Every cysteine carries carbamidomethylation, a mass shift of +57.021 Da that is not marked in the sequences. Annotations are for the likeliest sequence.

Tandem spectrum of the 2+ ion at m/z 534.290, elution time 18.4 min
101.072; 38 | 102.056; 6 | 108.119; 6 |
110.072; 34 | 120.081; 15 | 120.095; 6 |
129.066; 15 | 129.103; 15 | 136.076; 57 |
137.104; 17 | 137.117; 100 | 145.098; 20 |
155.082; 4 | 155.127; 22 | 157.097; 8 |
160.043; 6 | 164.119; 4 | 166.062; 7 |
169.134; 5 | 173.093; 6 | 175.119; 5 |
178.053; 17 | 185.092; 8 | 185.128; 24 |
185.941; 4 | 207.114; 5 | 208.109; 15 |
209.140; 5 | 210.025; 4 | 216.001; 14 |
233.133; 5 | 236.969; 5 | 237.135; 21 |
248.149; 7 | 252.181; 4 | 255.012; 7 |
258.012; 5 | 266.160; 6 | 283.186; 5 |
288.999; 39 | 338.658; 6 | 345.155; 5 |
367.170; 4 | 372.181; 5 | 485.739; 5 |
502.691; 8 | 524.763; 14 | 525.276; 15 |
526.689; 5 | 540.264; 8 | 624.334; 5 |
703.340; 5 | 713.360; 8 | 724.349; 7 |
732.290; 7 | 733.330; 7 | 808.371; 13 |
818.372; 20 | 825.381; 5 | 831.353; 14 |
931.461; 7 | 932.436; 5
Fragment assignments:
- y1+, 155.127
- y2+, 283.186
- y6+, 818.372
- y7+, 931.461
- y1-H2O+, 137.117
- y2-NH3+, 266.160
- Imm-Q, 101.072
- Imm-E, 102.056
- Imm-Y, 136.076
Possible sequences:
- K(+8)LDEQYQK(+8)	very likely, 85%
Bond coverage: 4 of 7
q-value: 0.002
Order not shown by the fragments: D3-Y6

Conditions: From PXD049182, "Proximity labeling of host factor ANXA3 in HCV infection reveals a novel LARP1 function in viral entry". Experimental condition: organism: Homo sapiens; hepatitis C virus; strain: Huh7.5; material: cell lysate streptavidin pull-down; extract: biotinylated proteins, streptavidin enrichment, in-gel trypsin digest. Proteins were digested with trypsin. Instrument used: Q Exactive. Fragmentation used: HCD.